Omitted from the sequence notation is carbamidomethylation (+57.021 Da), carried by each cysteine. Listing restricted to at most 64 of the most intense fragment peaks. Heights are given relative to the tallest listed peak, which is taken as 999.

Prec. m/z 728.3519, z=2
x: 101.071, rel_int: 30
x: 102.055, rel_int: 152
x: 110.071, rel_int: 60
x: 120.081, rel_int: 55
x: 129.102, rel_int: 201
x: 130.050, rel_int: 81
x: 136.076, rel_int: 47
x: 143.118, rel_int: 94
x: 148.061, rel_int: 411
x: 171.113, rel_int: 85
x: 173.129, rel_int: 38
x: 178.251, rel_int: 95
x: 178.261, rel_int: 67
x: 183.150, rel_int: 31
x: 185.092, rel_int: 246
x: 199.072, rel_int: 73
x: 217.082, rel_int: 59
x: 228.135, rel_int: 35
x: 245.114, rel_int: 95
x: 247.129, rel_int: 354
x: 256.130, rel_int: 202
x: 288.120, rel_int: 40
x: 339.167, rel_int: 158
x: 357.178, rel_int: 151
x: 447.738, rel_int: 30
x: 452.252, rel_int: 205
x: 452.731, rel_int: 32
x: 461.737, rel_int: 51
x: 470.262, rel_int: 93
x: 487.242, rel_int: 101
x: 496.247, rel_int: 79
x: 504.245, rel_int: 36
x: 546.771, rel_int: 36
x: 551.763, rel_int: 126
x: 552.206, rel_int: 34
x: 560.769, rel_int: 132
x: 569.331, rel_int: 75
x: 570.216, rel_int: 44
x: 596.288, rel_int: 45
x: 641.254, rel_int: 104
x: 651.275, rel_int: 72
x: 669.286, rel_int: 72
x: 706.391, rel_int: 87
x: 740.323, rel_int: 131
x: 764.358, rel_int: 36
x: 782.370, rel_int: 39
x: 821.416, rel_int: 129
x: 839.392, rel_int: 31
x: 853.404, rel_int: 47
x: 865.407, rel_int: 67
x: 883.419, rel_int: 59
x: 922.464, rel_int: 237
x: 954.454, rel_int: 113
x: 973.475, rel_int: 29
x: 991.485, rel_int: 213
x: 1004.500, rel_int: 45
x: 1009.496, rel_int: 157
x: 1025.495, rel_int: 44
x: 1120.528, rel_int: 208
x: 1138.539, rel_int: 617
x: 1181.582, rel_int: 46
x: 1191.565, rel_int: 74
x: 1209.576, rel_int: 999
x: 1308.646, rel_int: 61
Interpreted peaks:
- Imm-E, 102.055
- Imm-H, 110.071
- y1-H2O, 130.050
- internal AV-CO, 143.118
- y1, 148.061
- internal AV, 171.113
- b2, 185.092
- internal DT-H2O, 199.072
- internal DT, 217.082
- a3, 228.135
- y2, 247.129
- b3, 256.130
- internal SEA, 288.120
- b4-H2O, 339.167
- b4, 357.178
- b5-H2O, 452.252
- b9-H2O^2+, 452.731
- b9^2+, 461.737
- b5, 470.262
- b10-H2O^2+, 496.247
- b11-H2O^2+, 560.769
- b6, 569.331
- b12-H2O^2+, 596.288
- b7, 706.391
- b8, 821.416
- b9, 922.464
- b10-H2O, 991.485
- b10, 1009.496
- b11-H2O, 1120.528
- b11, 1138.539
- a12, 1181.582
- b12-H2O, 1191.565
- b12, 1209.576
- b13, 1308.646
Assignment: [+42.0106]-AAATIVHDTSEAVE (prob. 99%)
PTMs: acetylation on the N-terminus
Theoretical neutral mass: 1454.6889 Da
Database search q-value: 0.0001
Source protein: A-kinase anchor protein 17A (AKAP17A, Q02040)
Residues: 2-15
Order not shown by the fragments: A1-A2

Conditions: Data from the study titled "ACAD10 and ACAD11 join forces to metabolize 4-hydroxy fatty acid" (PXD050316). Sample source (organism): Homo sapiens. The sample: material: cell lysate affinity pull-down; extract: anti-HA pull-down. Protein digestion was performed with Glu-C. Setup: Orbitrap Fusion Lumos, HCD.